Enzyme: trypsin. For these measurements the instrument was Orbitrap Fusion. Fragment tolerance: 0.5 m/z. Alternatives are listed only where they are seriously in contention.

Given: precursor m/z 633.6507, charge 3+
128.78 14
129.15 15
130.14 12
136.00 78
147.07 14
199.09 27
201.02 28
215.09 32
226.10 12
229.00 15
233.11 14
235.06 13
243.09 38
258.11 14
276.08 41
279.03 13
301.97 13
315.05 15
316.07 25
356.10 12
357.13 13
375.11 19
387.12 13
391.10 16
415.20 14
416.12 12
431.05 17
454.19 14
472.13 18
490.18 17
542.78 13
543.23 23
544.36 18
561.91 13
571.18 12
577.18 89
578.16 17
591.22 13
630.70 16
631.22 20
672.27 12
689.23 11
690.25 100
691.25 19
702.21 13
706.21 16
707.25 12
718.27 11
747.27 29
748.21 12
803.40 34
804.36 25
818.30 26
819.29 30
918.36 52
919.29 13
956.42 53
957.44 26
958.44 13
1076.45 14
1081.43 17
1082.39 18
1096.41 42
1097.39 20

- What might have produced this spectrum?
  1. FKDINEAYDILSDVEK, probability 0.99

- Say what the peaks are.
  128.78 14 ?
129.15 15 ?
130.14 12 ?
136.00 78 immonium Y
147.07 14 y1
199.09 27 ?
201.02 28 ?
215.09 32 ?
226.10 12 ?
229.00 15 ?
233.11 14 ?
235.06 13 ?
243.09 38 ?
258.11 14 b2-H2O or y2-H2O
276.08 41 y2 or b2
279.03 13 ?
301.97 13 ?
315.05 15 ?
316.07 25 ?
356.10 12 ?
357.13 13 y3-H2O
375.11 19 y3
387.12 13 ?
391.10 16 b3
415.20 14 ?
416.12 12 ?
431.05 17 ?
454.19 14 ?
472.13 18 y4-H2O
490.18 17 y4
542.78 13 ?
543.23 23 ?
544.36 18 ?
561.91 13 ?
571.18 12 ?
577.18 89 y5
578.16 17 y5 M+1
591.22 13 ?
630.70 16 ?
631.22 20 ?
672.27 12 y6-H2O
689.23 11 ?
690.25 100 y6
691.25 19 y6 M+1
702.21 13 ?
706.21 16 ?
707.25 12 ?
718.27 11 ?
747.27 29 b6
748.21 12 b6 M+1
803.40 34 y7
804.36 25 ?
818.30 26 b7
819.29 30 ?
918.36 52 y8
919.29 13 y8 M+1
956.42 53 ?
957.44 26 ?
958.44 13 ?
1076.45 14 ?
1081.43 17 y9
1082.39 18 ?
1096.41 42 b9
1097.39 20 b9 M+1

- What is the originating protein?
  Chaperone DnaJ-like (Tery_4013, Q10XJ1), residues 48 to 63.

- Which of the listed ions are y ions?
  y1, y3, y4, y5, y6, y7, y8 and y9.